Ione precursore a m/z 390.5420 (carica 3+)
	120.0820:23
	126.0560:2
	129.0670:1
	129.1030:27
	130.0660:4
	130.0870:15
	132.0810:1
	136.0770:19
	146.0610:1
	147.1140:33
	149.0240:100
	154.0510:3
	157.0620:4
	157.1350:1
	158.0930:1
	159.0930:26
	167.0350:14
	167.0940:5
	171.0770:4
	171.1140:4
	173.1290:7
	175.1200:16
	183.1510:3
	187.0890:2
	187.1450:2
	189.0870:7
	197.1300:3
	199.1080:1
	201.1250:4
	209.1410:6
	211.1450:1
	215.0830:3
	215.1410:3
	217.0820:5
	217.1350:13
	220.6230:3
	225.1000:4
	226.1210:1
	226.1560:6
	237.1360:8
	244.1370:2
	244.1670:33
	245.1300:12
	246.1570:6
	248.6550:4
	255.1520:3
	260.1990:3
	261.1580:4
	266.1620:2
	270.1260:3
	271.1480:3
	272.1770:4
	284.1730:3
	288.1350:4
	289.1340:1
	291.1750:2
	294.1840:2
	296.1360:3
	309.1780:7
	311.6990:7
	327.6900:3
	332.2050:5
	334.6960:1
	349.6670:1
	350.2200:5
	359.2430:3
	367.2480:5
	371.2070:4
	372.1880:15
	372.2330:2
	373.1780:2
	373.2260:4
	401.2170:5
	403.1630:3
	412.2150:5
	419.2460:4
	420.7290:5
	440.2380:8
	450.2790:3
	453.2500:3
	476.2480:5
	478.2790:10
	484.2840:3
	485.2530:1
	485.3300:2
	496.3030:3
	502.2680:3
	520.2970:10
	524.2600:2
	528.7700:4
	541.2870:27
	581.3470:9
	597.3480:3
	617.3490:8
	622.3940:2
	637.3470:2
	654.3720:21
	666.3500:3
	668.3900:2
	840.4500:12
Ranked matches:
1) LSEWLTH(+57.02)AR	high
Formula: C52H80N16O15; Theoretical neutral mass: 1168.5989 Da; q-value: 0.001
Marked peaks: 158.09: y(1)-NH3 | 159.09: imm(W) | 173.13: a(2) | 175.12: y(1) | 201.13: b(2) | 220.62: y(3)²⁺ | 246.16: y(2) | 271.15: y(4)²⁺ | 327.69: y(5)²⁺ | 403.16: internal SEW | 412.22: y(6)-NH3²⁺ | 420.73: y(6)²⁺ | 440.24: y(3) | 476.25: y(7)-H2O²⁺ | 485.25: y(7)²⁺ | 524.26: y(4)-NH3 | 528.77: y(8)²⁺ | 541.29: y(4) | 637.35: y(5)-NH3 | 654.37: y(5) | 840.45: y(6)

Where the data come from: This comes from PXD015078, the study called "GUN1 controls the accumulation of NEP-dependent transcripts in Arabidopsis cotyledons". Source species: Arabidopsis thaliana. Experimental condition: strain: Col-0; genotype: wild type; material: seedlings (cotyledons); treatment: lincomycin; time: 6 days after sowing; extract: soluble protein fraction. enzyme=trypsin. The mass spectrometer used for acquisition was Q Exactive.